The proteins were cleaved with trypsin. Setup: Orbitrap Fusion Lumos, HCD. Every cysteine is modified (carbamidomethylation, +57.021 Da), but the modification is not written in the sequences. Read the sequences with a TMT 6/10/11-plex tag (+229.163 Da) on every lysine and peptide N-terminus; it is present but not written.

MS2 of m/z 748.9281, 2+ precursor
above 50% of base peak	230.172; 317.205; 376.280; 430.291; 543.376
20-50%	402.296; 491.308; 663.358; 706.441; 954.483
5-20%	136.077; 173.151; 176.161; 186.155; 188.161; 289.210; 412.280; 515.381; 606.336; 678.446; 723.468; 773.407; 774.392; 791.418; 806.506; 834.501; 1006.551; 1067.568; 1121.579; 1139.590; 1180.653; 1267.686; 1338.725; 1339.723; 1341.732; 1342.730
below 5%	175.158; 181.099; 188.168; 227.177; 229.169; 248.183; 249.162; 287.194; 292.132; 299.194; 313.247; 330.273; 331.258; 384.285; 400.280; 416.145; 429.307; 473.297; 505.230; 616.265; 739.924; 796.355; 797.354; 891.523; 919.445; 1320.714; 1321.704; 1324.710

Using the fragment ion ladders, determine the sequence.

From precursor m/z 748.9281 and charge 2+, the neutral mass comes to 1495.842 Da.

The y-ion series, read from the C-terminus, with a start of 19.018 (water plus a proton):
y1 376.280: +357.262 = K(+229.16)
y2 491.308: +115.028 = D
y3 606.336: +115.028 = D
y4 663.358: +57.022 = G
y5 791.418: +128.060 = Q
y6 954.483: +163.065 = Y
y7 1067.568: +113.085 = L/I
y8 1180.653: +113.085 = L/I
Delta mass, final y ion to intact peptide (MH+): 316.20 = S with the terminal +229.16

For the b series, read from the N-terminus and start from a proton (1.007):
b1 317.205: +316.198 = S with the terminal +229.16
b2 430.291: +113.086 = L/I
b3 543.376: +113.085 = L/I
b4 706.441: +163.065 = Y
b5 834.501: +128.060 = Q
b6 891.523: +57.022 = G
b7 1006.551: +115.028 = D
b8 1121.579: +115.028 = D
Last b ion to MH+ minus water: 357.26 = K(+229.16)

Result: SLLYQGDDK, 1495.829 Da (calculated). These steps cannot tell L from I.

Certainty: 99%
Ion assignments:
136.077	immonium Y
227.177	LL internal
230.172	intact tag
289.210	a1
292.132	YQ internal
317.205	b1
376.280	y1
402.296	a2
412.280	b2-H2O
416.145	QGDD internal
430.291	b2
473.297	y2-H2O
491.308	y2
515.381	a3
543.376	b3
606.336	y3
663.358	y4
678.446	a4
706.441	b4
739.924	prec-H2O++
773.407	y5-H2O
774.392	y5-NH3
791.418	y5
806.506	a5
834.501	b5
891.523	b6
954.483	y6
1006.551	b7
1067.568	y7
1121.579	b8
1180.653	y8